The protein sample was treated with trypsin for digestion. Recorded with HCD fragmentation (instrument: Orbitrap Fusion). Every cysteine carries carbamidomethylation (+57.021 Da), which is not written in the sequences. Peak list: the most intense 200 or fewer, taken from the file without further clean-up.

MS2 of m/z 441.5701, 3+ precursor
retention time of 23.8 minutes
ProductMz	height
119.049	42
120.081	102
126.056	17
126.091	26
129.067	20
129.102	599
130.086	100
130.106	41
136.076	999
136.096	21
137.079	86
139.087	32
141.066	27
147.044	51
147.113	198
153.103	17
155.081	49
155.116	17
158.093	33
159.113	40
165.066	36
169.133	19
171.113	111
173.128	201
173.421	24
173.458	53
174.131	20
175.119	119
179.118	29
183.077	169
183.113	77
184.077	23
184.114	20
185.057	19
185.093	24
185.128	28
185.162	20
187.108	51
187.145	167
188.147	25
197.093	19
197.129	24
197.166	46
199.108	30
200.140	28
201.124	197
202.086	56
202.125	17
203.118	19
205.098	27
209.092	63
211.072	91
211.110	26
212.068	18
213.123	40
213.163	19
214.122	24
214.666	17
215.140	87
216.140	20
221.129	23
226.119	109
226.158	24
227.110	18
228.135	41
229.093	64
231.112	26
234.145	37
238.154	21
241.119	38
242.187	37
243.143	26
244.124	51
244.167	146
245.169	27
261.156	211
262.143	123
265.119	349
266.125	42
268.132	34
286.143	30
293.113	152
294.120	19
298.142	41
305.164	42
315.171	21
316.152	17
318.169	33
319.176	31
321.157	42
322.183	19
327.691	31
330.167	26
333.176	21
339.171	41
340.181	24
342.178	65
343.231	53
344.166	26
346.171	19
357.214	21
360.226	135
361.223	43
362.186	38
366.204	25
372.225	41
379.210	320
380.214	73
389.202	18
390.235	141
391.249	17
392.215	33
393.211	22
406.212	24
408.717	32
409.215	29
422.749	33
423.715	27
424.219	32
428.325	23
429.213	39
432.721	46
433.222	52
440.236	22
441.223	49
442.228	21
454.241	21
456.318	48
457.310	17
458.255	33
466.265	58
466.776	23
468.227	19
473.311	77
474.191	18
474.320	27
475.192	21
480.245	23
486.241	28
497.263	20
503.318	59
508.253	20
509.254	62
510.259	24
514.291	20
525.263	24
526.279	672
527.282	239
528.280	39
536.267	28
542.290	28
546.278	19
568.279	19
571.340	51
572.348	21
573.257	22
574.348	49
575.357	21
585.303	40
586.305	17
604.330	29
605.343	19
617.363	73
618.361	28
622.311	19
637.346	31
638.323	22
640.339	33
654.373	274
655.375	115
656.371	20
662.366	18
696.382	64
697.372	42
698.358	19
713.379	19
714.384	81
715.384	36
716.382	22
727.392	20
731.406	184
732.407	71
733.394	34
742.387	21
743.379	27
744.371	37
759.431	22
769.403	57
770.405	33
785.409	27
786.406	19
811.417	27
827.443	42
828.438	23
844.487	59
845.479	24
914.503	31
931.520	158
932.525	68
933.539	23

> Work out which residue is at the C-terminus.
It is lysine (K).

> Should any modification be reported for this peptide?
No, nothing to report.

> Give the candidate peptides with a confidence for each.
YEVSLNNIKDK (confidence 0.99)

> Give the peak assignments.
- 129.102: y1-H2O
- 130.086: y1-NH3
- 130.106: y1-H2O 13C
- 136.076: imm(Y)
- 137.079: imm(Y) 13C
- 147.113: y1
- 187.108: y3-NH3 2+
- 262.143: y2
- 265.119: a2
- 266.125: a2 13C
- 293.113: b2
- 294.120: b2 13C
- 298.142: EVS-H2O internal
- 316.152: EVS internal
- 342.178: LNN internal
- 357.214: IKD internal
- 366.204: y6 2+
- 372.225: y3-H2O
- 390.235: y3
- 422.749: y7 2+
- 466.265: y8 2+
- 503.318: y4
- 617.363: y5
- 618.361: y5 13C
- 714.384: y6-NH3
- 715.384: y6-NH3 13C
- 716.382: y6-NH3 13C2
- 731.406: y6
- 732.407: y6 13C
- 844.487: y7
- 914.503: y8-NH3
- 931.520: y8
- 932.525: y8 13C
Looks chimeric with: KITIDSSTLVNK, 3+, precursor 440.26. Ions: b2 242.187, y2 261.156, b3 343.231, y3 360.226, b4 456.318, y4 473.311